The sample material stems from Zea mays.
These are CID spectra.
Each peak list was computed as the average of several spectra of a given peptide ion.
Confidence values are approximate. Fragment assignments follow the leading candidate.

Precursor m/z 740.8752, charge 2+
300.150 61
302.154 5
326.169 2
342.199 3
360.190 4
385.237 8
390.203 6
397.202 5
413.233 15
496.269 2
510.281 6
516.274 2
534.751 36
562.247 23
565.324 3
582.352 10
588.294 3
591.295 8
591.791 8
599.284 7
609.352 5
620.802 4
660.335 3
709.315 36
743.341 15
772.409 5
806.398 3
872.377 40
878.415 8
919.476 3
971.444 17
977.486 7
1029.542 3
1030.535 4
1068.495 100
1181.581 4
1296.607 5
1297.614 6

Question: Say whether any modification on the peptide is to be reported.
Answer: No, nothing to report.

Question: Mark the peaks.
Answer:
390.203,y4
562.247,y6
709.315,y7
872.377,y8
971.444,y9
1068.495,y10
534.751,y10++
1181.581,y11
591.295,y11++
1296.607,y12
300.150,b3
413.233,b4
510.281,b5
609.352,b6
772.409,b7
919.476,b8
385.237,a4
326.169,int DLP
342.199,int LDL
360.190,int PVY
591.791,y11++ isotope
1297.614,y12 isotope

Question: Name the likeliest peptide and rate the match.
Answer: ALDLPVYFGDAGSR
Certainty: 99%
Lower-ranked matches: nothing close

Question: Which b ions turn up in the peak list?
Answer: b3, b4, b5, b6, b7 and b8.

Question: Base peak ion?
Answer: m/z 1068.495 corresponds to y10, i.e. the last 10 residues (PVYFGDAGSR), charge 1+.

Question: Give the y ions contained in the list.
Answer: y4, y6, y7, y8, y9, y10, y11 and y12.